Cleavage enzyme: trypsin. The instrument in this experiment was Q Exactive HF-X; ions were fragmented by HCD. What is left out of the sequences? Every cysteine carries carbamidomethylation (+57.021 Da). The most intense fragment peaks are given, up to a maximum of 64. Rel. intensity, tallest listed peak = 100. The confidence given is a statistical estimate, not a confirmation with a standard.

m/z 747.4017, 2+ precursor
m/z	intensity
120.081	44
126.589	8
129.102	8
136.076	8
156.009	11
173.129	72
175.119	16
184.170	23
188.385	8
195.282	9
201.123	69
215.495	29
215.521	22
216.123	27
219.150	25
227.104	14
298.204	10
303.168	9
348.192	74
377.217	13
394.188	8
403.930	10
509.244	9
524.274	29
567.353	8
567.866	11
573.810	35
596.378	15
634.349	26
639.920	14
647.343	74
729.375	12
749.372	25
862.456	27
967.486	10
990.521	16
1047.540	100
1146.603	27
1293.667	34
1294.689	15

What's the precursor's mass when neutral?
1492.789 Da, found by subtracting 1.00728 from the m/z and multiplying the difference by 2.

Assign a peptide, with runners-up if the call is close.
  SIFVGQLDKETTR (near certain, 99%)

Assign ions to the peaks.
{"immonium F": 120.08, "a2": 173.13, "y1": 175.12, "b2": 201.12, "b3": 348.19, "y3": 377.22, "y9++": 524.27, "y10++": 573.81, "y5": 634.35, "y11++": 647.34, "y6": 749.37, "y7": 862.46, "y8": 990.52, "y9": 1047.54, "y10": 1146.60, "y11": 1293.67}

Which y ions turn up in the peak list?
y1, y3, y5, y6, y7, y8, y9, y10 and y11.

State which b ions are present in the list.
b2 and b3.

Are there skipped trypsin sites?
Yes: after K9 (1 in all).